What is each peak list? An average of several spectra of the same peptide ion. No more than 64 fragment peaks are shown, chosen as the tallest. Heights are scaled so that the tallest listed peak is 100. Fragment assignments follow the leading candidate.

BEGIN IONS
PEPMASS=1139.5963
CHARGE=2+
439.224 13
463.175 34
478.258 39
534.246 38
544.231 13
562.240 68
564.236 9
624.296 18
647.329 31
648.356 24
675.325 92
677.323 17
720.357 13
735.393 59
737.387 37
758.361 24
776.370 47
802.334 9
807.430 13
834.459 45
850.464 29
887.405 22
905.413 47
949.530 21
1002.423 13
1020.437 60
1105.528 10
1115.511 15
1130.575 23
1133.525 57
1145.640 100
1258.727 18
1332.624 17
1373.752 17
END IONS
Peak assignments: 463.175 b4 | 478.258 y4 | 534.246 a5 | 544.231 b5-H2O | 562.240 b5 | 647.329 a6 | 648.356 y6 | 675.325 b6 | 735.393 y7 | 758.361 b7-H2O | 776.370 b7 | 834.459 y8 | 887.405 b8-H2O | 905.413 b8 | 1002.423 b9-H2O | 1020.437 b9 | 1105.528 a10 | 1115.511 b10-H2O | 1130.575 p-H2O++ | 1133.525 b10 | 1145.640 y11 | 1258.727 y12 | 1373.752 y13
Rank 1: FADEVLTEDLPTIVSGISFPK
How sure: confident, 99%
Competing matches: none close
Chemical formula: C105H164N22O34

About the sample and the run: Species: Zea mays. Spectra were acquired by CID fragmentation.